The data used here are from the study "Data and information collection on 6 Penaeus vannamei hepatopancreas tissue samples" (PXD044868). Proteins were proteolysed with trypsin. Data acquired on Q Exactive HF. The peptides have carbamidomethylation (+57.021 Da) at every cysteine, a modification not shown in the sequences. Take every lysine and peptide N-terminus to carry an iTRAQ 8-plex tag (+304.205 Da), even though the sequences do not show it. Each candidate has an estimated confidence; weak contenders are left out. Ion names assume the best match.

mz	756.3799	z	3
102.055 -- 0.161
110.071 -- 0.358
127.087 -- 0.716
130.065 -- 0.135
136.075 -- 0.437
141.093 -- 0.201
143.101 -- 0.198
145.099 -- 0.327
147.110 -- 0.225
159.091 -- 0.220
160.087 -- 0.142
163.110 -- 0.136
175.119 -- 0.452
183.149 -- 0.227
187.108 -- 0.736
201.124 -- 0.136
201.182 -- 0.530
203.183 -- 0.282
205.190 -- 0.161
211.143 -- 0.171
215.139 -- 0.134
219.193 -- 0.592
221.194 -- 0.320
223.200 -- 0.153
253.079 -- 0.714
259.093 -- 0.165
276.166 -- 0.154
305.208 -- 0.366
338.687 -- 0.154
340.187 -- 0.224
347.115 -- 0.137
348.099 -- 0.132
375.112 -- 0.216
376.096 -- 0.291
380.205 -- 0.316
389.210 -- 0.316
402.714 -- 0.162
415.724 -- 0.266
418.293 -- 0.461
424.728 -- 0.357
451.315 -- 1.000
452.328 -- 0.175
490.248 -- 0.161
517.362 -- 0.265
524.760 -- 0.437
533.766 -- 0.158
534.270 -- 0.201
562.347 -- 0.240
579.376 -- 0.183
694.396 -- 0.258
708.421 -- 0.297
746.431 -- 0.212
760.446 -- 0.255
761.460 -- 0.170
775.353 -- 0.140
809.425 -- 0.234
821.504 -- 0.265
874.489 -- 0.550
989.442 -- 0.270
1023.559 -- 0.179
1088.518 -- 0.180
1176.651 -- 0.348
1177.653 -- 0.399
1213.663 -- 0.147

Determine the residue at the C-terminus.
Residue: arginine (R).

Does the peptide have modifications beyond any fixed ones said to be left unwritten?
No.

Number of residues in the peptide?
Number of residues: 17.

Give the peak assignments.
[(175.119, "y1"), (775.353, "y6"), (989.442, "y8"), (1088.518, "y9"), (338.687, "b3(2+)"), (389.210, "b4(2+)"), (424.728, "b5(2+)"), (490.248, "b6(2+)"), (533.766, "b7(2+)"), (380.205, "b4-H2O(2+)"), (415.724, "b5-H2O(2+)"), (524.760, "b7-H2O(2+)"), (102.055, "imm E"), (110.071, "imm H"), (305.208, "intact tag"), (534.270, "b7(2+)+i")]

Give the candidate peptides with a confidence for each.
FSHTAMSLVDVENEIDR
Confidence: very strong, 99%
Alternatives: -

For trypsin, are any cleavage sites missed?
The peptide contains none.

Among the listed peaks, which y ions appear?
y1, y6, y8 and y9.